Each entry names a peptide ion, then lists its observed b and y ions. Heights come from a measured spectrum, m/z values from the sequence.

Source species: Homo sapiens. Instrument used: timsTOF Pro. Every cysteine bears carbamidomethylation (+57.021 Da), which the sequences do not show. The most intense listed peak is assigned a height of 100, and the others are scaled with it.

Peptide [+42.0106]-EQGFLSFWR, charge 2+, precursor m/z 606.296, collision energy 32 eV
357.140 47 b3
361.198 39 y2
504.209 33 b4
508.267 51 y3
595.299 100 y4
704.325 38 b6
708.383 48 y5
855.451 18 y6
912.473 44 y7
1040.531 38 y8

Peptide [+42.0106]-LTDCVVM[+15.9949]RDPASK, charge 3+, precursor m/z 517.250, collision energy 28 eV
234.145 73 y2
257.150 18 b2
305.182 29 y3
372.177 9 b3
402.235 100 y4
517.244 14 b8^2
517.262 23 y5
532.207 38 b4
574.757 16 b9^2
589.786 75 y10^2
647.300 37 y11^2
673.363 32 y6
697.824 42 y12^2
820.398 20 y7
919.467 36 y8

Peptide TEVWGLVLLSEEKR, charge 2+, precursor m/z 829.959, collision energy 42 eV
231.098 55 b2
303.214 35 y2
330.166 53 b3
432.257 29 y3
516.245 34 b4
561.299 32 y4
573.267 53 b5
648.331 100 y5
686.351 46 b6
761.415 57 y6
785.419 21 b7
874.499 86 y7
898.503 14 b8
973.568 30 y8
1011.587 11 b9
1086.652 35 y9
1143.673 44 y10
1329.753 16 y11
1428.821 18 y12

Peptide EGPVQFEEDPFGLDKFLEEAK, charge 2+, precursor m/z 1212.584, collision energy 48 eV
218.150 100 y2
476.235 42 y4
511.251 100 b5
658.320 82 b6
787.362 82 b7
864.483 69 y7
916.405 82 b8
1031.432 82 b9
1393.736 42 y12
1637.806 73 y14

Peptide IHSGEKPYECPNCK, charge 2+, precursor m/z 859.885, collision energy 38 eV
338.182 100 b3
518.239 65 y4
652.341 53 b6
678.270 69 y5
1067.428 45 y8
1468.620 34 y12

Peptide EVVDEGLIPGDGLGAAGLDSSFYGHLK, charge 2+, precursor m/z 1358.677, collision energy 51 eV
229.118 79 b2
443.214 41 b4
454.277 65 y4
572.256 24 b5
629.278 27 b6
742.362 12 b7
764.409 54 y6
855.446 100 b8
952.499 23 b9
1053.500 26 y9
1294.643 59 y12
1592.807 13 y16

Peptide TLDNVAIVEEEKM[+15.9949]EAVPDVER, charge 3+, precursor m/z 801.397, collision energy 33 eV
444.209 84 b4
615.310 81 y5
838.396 100 y14^2
930.456 75 y16^2
1037.012 88 y18^2
1094.526 93 y19^2
1151.068 93 y20^2

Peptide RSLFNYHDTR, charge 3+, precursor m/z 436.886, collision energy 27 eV
244.140 38 b2
264.630 43 y4^2
276.167 100 y2
346.162 26 y5^2
357.224 14 b3
391.194 60 y3
391.203 59 b6^2
459.733 18 b7^2
476.717 15 y7^2
504.293 82 b4
517.246 24 b8^2
528.253 85 y4
533.259 6 y8^2
618.336 77 b5
691.316 8 y5
781.399 17 b6
805.359 25 y6
952.427 18 y7

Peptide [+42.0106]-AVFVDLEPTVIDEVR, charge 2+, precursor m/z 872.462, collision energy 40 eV
213.123 19 b2
274.187 8 y2
360.192 44 b3
403.230 9 y3
459.260 34 b4
518.257 14 y4
574.287 100 b5
631.341 15 y5
687.371 14 b6
730.409 2 y6
816.414 19 b7
831.457 7 y7
928.510 39 y8
1057.552 5 y9
1170.636 12 y10
1285.663 5 y11
1384.732 4 y12
1531.800 4 y13
1569.805 7 b14